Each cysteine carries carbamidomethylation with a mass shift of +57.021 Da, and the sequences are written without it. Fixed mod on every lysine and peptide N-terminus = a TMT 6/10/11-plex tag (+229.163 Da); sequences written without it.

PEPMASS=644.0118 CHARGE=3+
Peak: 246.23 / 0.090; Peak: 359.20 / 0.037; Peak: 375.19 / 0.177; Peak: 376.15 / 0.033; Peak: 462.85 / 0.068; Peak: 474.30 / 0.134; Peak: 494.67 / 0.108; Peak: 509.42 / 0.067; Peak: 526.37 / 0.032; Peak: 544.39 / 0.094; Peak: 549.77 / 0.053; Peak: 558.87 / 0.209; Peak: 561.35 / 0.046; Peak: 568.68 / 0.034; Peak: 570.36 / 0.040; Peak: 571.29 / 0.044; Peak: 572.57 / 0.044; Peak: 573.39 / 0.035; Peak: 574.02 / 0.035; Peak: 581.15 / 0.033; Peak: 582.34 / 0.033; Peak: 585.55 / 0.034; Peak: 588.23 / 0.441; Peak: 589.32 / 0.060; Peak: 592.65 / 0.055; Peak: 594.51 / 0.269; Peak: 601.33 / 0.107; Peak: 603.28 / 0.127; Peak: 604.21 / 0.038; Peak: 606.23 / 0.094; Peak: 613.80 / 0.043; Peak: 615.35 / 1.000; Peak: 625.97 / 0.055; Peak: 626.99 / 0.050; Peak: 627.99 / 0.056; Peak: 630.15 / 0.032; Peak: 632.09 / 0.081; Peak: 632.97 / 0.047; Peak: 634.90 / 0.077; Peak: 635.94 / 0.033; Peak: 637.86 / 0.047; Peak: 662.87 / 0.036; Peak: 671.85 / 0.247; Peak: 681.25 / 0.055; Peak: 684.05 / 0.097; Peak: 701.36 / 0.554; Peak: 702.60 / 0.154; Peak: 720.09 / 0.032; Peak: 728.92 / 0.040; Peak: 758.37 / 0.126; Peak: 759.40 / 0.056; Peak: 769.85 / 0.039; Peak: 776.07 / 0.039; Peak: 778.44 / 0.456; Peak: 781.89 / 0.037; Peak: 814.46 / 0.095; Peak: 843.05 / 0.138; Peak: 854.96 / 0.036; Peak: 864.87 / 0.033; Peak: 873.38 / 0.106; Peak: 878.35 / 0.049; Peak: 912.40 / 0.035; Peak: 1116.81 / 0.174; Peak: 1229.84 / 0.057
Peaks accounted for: 246.23 is y2; 375.19 is y3; 474.30 is y4; 588.23 is y5; 701.36 is y6; 814.46 is y7; 544.39 is b2; 758.37 is b4; 873.38 is b5; 494.67 is b6^2; 558.87 is b7^2; 615.35 is b8^2; 671.85 is b9^2; 728.92 is b10^2; 778.44 is b11^2; 843.05 is b12^2; 570.36 is y5-18; 571.29 is y5-17; 526.37 is b2-18; 606.23 is b8-18^2; 376.15 is y3 13C; 589.32 is y5 13C; 759.40 is b4 13C
Top candidate: QWTLDDQLLNVEAR (0.99)
Formula: C82[13C]4H137N22[15N]O27; Protein match: Nuclear transport factor 2 (PAPYR_1340, A0ABQ8UTJ8); Residues: 347-360; Residues whose order the peaks leave open: Q1-W2, T3-L4, A13-R14

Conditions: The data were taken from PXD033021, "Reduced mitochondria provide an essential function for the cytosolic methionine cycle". The sample material stems from Paratrimastix pyriformis. The study maps the subcellular proteome of the free-living anaerobic flagellate Paratrimastix pyriformis, which has reduced mitochondria, using LOPIT. Differential centrifugation fractions were TMT-labelled, pooled into one multiplex and split into high-pH reversed-phase fractions, to assign proteins to organelles including those of one-carbon folate metabolism. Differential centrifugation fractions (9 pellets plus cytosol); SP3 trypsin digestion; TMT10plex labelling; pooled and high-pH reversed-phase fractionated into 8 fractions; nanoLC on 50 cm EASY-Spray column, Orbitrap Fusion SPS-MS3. Sample conditions: material: cells; tmt channels: differential centrifugation subcellular fractions (LOPIT). The digesting enzyme was trypsin. Instrument: Orbitrap Fusion (fragmentation by CID). Fragment m/z values are accurate only to about 0.5.